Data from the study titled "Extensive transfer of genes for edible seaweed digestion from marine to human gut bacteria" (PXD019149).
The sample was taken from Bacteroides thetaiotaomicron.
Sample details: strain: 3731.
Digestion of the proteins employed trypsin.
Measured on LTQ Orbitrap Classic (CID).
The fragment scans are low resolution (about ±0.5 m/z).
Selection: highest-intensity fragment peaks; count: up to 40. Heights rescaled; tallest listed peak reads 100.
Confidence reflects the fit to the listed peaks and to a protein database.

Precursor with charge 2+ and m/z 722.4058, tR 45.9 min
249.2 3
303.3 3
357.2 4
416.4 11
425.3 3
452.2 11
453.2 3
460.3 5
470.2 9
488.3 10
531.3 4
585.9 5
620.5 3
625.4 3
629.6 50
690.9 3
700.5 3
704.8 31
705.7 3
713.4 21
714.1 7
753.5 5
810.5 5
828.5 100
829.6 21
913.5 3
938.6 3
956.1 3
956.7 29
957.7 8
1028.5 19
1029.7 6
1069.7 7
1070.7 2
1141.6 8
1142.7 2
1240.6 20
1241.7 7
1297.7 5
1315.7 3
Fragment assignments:
303.3 → y3
357.2 → b4-H2O
416.4 → y4
460.3 → a5
470.2 → b5-H2O
488.3 → b5
531.3 → y5
585.9 → y11++
629.6 → y12++
810.5 → y8-H2O
828.5 → y8
829.6 → y8 isotope
913.5 → b9
938.6 → y9-H2O
956.7 → y9
957.7 → y9 isotope
1028.5 → b10
1029.7 → b10 isotope
1069.7 → y10
1070.7 → y10 isotope
1141.6 → b11
1142.7 → b11 isotope
1240.6 → b12
1241.7 → b12 isotope
1297.7 → b13
Candidates:
- GESTLKPSIDLVGK (firm)
PTMs: none
Precursor error: -0.7 ppm
Backbone bonds with an ion: 10 of 13
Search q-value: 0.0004
Protein: Alkyl hydroperoxide reductase C (ahpC, A0A6I0SCN1)
Residues: 174-187
Organism: Bacteroides thetaiotaomicron
Precursor neutral mass: 1442.797 Da